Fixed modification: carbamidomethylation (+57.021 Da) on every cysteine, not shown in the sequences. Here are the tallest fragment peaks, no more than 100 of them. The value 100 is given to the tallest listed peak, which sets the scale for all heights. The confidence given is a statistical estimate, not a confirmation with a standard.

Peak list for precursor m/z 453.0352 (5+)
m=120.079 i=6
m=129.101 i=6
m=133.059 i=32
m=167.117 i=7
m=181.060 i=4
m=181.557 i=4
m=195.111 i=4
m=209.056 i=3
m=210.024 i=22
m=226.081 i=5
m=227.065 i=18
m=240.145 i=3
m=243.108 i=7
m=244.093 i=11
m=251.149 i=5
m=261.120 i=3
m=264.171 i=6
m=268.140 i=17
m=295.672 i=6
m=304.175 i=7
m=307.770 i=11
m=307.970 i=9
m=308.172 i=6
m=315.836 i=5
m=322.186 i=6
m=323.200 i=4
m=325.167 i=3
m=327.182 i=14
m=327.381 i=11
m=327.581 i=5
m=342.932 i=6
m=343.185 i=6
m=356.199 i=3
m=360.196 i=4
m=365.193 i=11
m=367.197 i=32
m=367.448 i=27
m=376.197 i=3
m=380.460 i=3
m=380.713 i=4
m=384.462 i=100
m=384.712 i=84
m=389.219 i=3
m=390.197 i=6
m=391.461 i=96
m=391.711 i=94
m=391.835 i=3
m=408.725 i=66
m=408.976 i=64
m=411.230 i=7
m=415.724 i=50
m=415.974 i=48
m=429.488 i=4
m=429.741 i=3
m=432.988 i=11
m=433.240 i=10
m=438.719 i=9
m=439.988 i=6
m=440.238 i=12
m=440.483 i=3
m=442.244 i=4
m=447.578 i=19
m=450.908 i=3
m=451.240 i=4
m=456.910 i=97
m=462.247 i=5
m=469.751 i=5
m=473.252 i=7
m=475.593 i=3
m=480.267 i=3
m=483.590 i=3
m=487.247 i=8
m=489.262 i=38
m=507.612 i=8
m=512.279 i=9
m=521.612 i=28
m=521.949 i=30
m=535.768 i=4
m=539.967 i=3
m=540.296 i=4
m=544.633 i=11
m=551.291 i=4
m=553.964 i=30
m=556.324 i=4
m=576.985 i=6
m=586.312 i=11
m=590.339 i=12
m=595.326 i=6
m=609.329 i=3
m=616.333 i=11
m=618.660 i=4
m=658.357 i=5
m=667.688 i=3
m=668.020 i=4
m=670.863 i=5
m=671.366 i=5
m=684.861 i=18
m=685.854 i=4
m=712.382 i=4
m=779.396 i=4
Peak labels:
y1	133.059
y2	261.120
b2	268.140
b3	365.193
b4	462.247
b5	590.339
b5^2+	295.672
b9^2+	469.751
b11^2+	616.333
b11^3+	411.230
b12^2+	684.861
b12^3+	456.910
b13^3+	489.262
b14^3+	521.612
b15^3+	553.964
b16^3+	586.312
b17^3+	618.660
b18^3+	667.688
y2-H2O	243.108
y2-NH3	244.093
a2	240.145
internal PPPP	389.219
Imm-F	120.079
b14^3+ iso1	521.949
b18^3+ iso1	668.020
Top candidate: [Gln->pyro-Glu]-QRPPKPGGHHRHPPPPPFQN
P(correct): 99%
Runners-up: none found
Mods: cyclisation to pyroglutamate on the N-terminus; Molecular formula: C103H149N35O24; Theoretical neutral mass: 2260.1515 Da; Backbone bonds with an ion: 14 of 19; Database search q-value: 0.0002; Source protein: Proline-rich protein 4 (PRR4, Q16378); Position in protein: 71-90; Taxon: Homo sapiens

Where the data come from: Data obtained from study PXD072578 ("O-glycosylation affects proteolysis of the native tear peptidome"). This one is from Homo sapiens. Experimental condition: material: tear fluid; extract: endogenous peptides (10 kDa filtrate). Undigested sample; no protease applied. Setup: Orbitrap Eclipse, HCD.